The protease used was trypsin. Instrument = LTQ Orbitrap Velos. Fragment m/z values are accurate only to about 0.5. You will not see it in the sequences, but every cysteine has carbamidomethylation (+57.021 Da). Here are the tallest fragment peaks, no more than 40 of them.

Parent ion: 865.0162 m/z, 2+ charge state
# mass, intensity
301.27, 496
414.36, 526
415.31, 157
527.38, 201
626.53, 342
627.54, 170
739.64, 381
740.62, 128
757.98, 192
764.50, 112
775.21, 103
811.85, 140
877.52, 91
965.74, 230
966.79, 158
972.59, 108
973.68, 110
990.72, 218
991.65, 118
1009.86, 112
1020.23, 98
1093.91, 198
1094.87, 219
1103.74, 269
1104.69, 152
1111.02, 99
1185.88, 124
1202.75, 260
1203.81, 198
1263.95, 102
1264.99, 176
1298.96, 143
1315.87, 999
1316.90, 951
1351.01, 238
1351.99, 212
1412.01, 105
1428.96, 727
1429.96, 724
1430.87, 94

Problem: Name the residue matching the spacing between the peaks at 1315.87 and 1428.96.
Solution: The residue mass of leucine or isoleucine (L/I) is 113.08, which matches the gap of 113.09.

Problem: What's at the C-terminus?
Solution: Lysine (K).

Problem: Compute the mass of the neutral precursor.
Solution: A neutral mass of 1728.018 Da follows from (m/z − 1.00728) × 2.

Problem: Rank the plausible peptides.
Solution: NTYSGLQLIIVILPGK (0.99)

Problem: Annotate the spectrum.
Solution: 1315.87 b12, 1316.90 b12 M+1, 1428.96 b13, 1429.96 b13 M+1, 414.36 y4, 301.27 y3, 739.64 y7, 626.53 y6, 1103.74 b10, 1202.75 b11, 1351.01 y13, 965.74 y9, 990.72 b9, 1351.99 y13 M+1, 527.38 y5, 1093.91 y10, 1203.81 b11 M+1, 627.54 y6 M+1, 966.79 y9 M+1, 415.31 y4 M+1, 1104.69 b10 M+1, 740.62 y7 M+1, 991.65 b9 M+1, 764.50 b7, 973.68 b9-NH3, 972.59 b9-H2O, 1412.01 b13-NH3, 1263.95 y12, 877.52 b8

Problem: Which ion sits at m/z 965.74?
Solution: Assignment for m/z 965.74: y9, i.e. the last 9 residues (LIIVILPGK), charge 1+.

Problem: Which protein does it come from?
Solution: Protein argonaute-3 (AGO3, Q9H9G7), residues 511 to 526; number of other genes with the same peptide: 1.